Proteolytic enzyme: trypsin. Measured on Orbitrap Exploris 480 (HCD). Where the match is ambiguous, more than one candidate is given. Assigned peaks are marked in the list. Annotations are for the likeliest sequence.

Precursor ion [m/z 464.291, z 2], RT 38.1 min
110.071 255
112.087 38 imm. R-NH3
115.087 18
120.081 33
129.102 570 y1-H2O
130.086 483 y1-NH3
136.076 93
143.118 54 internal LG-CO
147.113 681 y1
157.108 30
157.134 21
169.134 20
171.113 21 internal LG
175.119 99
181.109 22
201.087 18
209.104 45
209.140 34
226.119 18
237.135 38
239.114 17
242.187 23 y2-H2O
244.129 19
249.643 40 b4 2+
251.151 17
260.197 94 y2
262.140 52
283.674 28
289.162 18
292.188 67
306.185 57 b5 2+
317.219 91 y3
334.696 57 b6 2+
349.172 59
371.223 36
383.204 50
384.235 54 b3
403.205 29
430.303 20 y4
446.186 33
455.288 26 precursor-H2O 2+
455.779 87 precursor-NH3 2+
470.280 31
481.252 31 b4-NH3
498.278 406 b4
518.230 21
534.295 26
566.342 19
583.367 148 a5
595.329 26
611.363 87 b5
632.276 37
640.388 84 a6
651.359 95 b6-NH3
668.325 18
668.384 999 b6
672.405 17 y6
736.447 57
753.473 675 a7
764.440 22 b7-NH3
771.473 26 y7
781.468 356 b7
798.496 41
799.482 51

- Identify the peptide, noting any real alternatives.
  RVQNLGIK, 99%

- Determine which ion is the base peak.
  mz=668.384; ion=b6; description=the first 6 residues (RVQNLG), charge 1+

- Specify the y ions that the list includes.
  y1, y2, y3, y4, y6 and y7.

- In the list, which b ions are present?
  b3, b4, b5, b6 and b7.